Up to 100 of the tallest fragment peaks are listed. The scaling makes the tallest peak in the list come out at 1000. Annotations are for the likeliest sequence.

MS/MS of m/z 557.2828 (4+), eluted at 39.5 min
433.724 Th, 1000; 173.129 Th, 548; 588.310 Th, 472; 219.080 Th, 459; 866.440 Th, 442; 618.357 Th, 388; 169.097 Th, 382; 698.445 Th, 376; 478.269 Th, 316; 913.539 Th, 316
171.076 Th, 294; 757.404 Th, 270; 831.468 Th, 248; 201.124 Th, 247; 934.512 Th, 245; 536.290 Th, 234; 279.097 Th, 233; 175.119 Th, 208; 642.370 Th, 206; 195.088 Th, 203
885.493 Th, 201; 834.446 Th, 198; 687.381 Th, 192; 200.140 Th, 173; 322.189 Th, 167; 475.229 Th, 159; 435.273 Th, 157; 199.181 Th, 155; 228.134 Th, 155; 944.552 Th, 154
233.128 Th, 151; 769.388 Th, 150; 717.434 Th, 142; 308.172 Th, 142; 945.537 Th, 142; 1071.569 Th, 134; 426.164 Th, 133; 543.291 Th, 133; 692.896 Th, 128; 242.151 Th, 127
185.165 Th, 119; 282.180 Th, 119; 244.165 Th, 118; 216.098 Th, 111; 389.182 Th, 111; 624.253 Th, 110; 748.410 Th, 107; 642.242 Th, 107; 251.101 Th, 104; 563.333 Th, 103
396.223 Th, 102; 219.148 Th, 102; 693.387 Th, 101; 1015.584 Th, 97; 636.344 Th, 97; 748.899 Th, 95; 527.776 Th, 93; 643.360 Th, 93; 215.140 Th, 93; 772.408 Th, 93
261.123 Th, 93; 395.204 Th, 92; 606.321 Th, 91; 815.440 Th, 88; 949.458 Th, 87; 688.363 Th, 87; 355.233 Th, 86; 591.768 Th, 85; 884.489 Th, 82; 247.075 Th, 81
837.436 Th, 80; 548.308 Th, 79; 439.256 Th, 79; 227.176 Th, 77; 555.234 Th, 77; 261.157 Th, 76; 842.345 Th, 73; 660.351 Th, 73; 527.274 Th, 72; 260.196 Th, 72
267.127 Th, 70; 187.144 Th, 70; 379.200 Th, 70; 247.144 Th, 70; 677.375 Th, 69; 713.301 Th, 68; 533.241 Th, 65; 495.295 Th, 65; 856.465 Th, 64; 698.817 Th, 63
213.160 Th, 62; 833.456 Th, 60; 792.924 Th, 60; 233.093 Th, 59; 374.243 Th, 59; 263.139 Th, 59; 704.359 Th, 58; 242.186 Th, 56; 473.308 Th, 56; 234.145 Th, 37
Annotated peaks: 175.12 [y1], 195.09 [b2], 308.17 [b3], 322.19 [y2], 395.20 [b4], 435.27 [y3], 439.26 [y7^2], 527.27 [y9-H2O^2], 527.78 [y9-NH3^2], 536.29 [y9^2], 555.23 [b5], 563.33 [y4], 624.25 [b6-H2O], 636.34 [y11^2], 660.35 [y5-NH3], 677.38 [y5], 692.90 [y12^2], 713.30 [b7], 748.41 [y13-H2O^2], 748.90 [y13-NH3^2], 757.40 [y13^2], 792.92 [y14^2], 842.35 [b8], 934.51 [y8], 1071.57 [y9]
Likeliest peptide: GHISC[+57.0215]SAELTVHGTVNQLFR
Estimated confidence: 99%
Elemental formula: C95H152N30O30S; Precursor mass error: +0.4 ppm; Backbone bonds with an ion: 16 of 19; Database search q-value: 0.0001; Protein match: Obscurin (PSYICH_LOCUS8494, A0A9P0GFX6); Observed mass: 2225.102 Da; Residues the ladder does not order: G1-H2, T10-V11, T14-V15

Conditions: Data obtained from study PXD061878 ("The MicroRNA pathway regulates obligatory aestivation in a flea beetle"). Sample from Psylliodes chrysocephalus. Enzymatic digestion was performed using trypsin. Acquisition details: instrument Q Exactive, fragmentation HCD.